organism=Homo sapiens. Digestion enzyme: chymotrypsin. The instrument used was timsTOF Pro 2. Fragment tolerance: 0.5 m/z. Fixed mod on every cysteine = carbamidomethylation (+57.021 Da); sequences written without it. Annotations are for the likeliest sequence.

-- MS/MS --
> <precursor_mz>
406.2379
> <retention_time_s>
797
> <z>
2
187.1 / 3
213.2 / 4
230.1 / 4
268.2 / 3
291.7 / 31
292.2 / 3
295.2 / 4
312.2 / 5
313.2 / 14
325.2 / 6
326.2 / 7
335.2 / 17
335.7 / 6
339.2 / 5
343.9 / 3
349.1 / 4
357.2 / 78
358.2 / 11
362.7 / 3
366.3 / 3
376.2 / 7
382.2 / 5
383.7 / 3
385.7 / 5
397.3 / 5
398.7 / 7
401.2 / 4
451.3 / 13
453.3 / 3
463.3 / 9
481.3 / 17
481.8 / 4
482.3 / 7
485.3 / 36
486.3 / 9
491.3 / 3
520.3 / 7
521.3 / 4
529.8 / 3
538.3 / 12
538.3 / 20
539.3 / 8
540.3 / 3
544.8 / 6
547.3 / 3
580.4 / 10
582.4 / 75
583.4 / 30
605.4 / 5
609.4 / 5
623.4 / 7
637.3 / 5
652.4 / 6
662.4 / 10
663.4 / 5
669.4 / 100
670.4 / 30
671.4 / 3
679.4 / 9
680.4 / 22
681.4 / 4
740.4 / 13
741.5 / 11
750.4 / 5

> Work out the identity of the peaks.
y4 357.2, y5 485.3, y6 582.4, y6^2+ 291.7, y7 669.4, y7^2+ 335.2, y8 740.4, b3 230.1, b7 623.4, b8 680.4, y4-H2O 339.2, b7-H2O 605.4, b8-H2O 662.4, y4 isotope 358.2, y5 isotope 486.3, y6 isotope 583.4, y7 isotope 670.4, b8 isotope 681.4

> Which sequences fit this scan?
* AASPKPAGL (confidence 99%)

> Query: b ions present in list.
b3, b7 and b8.

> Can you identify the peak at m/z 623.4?
Peak m/z 623.4 -> b7: the first 7 residues (AASPKPA), charge 1+.

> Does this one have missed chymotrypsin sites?
No missed cleavages.